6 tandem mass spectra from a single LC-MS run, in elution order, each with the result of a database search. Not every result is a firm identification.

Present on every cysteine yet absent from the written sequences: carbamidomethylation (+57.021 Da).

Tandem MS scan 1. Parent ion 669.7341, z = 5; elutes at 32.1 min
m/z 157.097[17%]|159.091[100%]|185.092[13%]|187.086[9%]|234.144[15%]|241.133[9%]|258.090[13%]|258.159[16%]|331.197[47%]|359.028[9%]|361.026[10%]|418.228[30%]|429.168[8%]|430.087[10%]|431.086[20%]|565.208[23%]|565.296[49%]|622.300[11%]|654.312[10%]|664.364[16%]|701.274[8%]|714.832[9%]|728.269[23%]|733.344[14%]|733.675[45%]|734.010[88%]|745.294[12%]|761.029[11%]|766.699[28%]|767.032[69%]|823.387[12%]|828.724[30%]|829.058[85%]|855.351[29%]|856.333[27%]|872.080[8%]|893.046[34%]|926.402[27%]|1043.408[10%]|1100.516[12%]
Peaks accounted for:
b14²⁺ 714.83
Ranking:
  KPDVSHGEMVSGFGPIYNYKDTIVFKCQK (prob. 0.60)
Observed mass: 3343.634 Da
Probable co-eluting peptide: SPCYGYQWVSEEHEEAHHTAYLVFSPSK [z=5] - b2 185.09, y2 234.14, y3 331.20, y4 418.23, b5 565.21, y5 565.30, y6 664.36, b6 728.27, b7 856.33

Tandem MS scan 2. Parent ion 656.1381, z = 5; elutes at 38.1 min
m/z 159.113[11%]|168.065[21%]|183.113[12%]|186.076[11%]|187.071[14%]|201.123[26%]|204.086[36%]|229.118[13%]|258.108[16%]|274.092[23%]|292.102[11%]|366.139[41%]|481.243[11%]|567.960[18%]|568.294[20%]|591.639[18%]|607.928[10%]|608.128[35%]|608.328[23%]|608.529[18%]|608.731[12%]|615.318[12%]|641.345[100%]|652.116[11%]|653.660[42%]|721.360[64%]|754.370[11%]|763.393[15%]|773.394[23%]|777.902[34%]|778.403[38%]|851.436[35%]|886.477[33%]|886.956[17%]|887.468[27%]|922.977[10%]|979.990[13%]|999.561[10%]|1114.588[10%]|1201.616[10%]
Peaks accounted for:
y12²⁺ 641.35
y13²⁺ 721.36
y13³⁺ 481.24
y14²⁺ 777.90
y15²⁺ 851.44
y15³⁺ 567.96
y16²⁺ 886.96
y16³⁺ 591.64
y17³⁺ 615.32
y18²⁺ 979.99
y18³⁺ 653.66
b2 229.12
b8-H2O 773.39
b9-H2O 886.48
b10-H2O 999.56
b11-H2O 1114.59
b12-H2O 1201.62
a2 201.12
int DA 187.07
int DAA 258.11
y15³⁺ isotope 568.29
y14²⁺ isotope 778.40
Ranking:
  EVGTPHGIILDSVDAAFICPGSSRLHIMAGR (prob. 0.90)
Molecular formula: C142H230N42O43S2
Precursor error: -0.1 ppm
Share of listed intensity explained: 63%
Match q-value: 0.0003
Observed mass: 3275.654 Da

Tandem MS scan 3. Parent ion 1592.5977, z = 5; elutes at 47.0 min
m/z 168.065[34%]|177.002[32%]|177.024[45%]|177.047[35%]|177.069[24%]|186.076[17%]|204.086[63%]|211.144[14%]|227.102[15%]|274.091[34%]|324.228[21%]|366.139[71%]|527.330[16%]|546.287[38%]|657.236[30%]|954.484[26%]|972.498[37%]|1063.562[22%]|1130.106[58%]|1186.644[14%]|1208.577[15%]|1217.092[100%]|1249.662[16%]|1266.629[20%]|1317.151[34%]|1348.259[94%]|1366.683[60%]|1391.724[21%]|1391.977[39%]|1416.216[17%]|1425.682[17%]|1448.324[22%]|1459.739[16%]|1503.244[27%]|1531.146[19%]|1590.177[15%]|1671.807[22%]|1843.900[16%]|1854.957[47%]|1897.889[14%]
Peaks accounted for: no ion series assigned
Ranking: no peptide assigned
Observed mass: 7957.952 Da

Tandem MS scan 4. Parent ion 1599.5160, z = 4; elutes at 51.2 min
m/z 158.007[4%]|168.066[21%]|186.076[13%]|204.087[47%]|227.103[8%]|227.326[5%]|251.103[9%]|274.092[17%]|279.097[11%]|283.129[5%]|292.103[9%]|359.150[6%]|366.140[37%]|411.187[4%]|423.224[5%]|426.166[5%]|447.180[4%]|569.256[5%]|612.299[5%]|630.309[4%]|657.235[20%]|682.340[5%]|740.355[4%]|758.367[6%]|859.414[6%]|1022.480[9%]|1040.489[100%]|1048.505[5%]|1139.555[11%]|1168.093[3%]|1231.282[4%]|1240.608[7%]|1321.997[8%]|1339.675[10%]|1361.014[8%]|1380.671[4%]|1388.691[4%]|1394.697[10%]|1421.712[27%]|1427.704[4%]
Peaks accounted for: no ion series assigned
Ranking: none found
Observed mass: 6394.035 Da

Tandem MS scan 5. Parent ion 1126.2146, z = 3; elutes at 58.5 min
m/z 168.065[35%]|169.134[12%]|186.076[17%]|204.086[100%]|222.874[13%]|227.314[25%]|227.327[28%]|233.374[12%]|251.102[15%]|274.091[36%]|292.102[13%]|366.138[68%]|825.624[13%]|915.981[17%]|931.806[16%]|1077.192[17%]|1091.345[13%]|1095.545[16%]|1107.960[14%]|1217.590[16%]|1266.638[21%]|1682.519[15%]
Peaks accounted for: no ion series assigned
Ranking: unknown
Observed mass: 3375.622 Da

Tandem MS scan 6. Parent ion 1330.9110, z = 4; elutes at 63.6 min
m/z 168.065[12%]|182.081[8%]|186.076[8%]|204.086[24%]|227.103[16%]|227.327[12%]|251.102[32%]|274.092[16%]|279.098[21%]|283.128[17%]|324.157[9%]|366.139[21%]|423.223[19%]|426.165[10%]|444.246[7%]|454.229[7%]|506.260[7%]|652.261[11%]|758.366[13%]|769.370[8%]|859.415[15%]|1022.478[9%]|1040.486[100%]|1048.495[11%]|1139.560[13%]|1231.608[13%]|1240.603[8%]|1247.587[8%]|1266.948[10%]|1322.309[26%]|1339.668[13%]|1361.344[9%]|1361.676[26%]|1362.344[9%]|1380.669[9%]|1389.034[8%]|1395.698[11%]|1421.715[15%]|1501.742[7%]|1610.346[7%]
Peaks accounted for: no ion series assigned
Ranking: no confident match
Observed mass: 5319.615 Da

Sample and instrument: The sample: material: plasma. The protease used was trypsin. The experiment used HCD for fragmentation.